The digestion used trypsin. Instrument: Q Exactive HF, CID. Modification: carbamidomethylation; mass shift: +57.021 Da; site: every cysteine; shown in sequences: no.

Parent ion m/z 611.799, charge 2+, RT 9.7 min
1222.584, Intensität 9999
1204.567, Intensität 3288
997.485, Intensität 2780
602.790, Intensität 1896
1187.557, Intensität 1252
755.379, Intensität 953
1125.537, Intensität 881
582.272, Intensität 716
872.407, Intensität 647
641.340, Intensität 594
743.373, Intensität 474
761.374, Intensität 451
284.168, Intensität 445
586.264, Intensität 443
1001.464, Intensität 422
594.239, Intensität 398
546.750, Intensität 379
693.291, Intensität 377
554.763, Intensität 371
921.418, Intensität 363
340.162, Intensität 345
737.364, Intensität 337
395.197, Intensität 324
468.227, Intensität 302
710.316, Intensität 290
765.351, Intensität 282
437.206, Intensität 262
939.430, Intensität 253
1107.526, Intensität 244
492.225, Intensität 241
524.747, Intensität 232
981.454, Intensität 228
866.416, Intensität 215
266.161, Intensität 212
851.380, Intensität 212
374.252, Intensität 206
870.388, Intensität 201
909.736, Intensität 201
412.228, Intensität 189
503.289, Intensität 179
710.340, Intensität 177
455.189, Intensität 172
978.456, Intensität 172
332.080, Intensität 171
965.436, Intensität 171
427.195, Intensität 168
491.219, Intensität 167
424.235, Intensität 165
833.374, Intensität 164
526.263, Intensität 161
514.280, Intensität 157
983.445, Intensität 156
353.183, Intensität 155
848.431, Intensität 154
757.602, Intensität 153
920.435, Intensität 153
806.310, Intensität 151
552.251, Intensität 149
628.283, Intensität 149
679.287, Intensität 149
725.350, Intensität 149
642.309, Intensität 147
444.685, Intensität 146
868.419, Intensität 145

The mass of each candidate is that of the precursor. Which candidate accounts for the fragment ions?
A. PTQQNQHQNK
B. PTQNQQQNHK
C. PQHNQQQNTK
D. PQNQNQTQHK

PQNQNQTQHK, candidate D.

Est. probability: 0.99
Assignments:
284.168,y2
412.228,y3
641.340,y5
755.379,y6
997.485,y8
1125.537,y9
340.162,b3
468.227,b4
582.272,b5
710.316,b6
939.430,b8
266.161,y2-H2O
395.197,y3-NH3
737.364,y6-H2O
866.416,y7-NH3
1107.526,y9-H2O
554.763,y9-NH3++
693.291,b6-NH3
921.418,b8-H2O
602.790,prec-H2O++